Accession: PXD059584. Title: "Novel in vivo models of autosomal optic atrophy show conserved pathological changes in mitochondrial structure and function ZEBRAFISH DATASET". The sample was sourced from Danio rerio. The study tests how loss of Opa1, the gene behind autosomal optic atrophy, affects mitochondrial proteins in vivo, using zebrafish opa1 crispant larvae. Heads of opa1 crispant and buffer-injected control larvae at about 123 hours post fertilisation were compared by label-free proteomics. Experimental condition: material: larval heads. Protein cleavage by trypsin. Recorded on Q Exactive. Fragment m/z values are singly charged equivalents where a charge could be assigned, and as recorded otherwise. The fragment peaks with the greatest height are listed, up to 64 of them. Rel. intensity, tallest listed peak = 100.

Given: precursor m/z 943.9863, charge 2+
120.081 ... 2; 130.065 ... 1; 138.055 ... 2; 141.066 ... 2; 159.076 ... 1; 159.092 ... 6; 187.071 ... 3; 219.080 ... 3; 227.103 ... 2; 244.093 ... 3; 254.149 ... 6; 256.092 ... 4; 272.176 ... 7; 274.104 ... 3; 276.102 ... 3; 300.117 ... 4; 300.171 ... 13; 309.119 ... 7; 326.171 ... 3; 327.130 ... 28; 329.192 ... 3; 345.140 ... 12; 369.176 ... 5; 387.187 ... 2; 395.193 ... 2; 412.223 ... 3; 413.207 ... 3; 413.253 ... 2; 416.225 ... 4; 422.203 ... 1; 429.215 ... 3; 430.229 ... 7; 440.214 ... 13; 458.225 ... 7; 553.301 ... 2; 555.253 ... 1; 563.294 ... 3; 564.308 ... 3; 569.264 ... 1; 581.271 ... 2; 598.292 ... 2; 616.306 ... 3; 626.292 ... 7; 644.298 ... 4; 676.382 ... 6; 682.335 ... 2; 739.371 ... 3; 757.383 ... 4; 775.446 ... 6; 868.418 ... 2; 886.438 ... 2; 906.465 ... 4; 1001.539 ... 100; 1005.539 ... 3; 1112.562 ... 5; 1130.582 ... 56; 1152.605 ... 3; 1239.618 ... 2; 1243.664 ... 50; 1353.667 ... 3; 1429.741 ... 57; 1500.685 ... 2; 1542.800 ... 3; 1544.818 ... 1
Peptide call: ADGTIWLEPEVLFSGPR
Confidence in the match: 99%
Chemical formula: C87H131N21O26 | Calculated monoisotopic mass: 1885.9574 Da | Matched intensity: 85% | Backbone bonds with an ion: 13 of 16 | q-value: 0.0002 | Source protein: Retinoid isomerohydrolase (rpe65a, Q6PBW5) | Taxon: Danio rerio | Order not fixed by the main ion series: A1-D2, P9-E10, P16-R17
Explained peaks:
* 120.081 = imm. F
* 159.076 = a2
* 159.092 = imm. W
* 187.071 = b2
* 227.103 = internal-EP
* 244.093 = b3
* 256.092 = internal-DGT-H2O
* 272.176 = y2
* 274.104 = internal-DGT
* 300.171 = internal-IW
* 326.171 = internal-PEV
* 327.130 = b4-H2O
* 329.192 = y3
* 345.140 = b4
* 387.187 = internal-DGTI
* 413.253 = internal-IWL
* 416.225 = y4
* 429.215 = internal-WLE
* 430.229 = a5
* 440.214 = b5-H2O
* 458.225 = b5
* 563.294 = y5
* 616.306 = a6
* 626.292 = b6-H2O
* 644.298 = b6
* 676.382 = y6
* 739.371 = b7-H2O
* 757.383 = b7
* 775.446 = y7
* 868.418 = b8-H2O
* 886.438 = b8
* 1001.539 = y9
* 1112.562 = y10-H2O
* 1130.582 = y10
* 1243.664 = y11
* 1429.741 = y12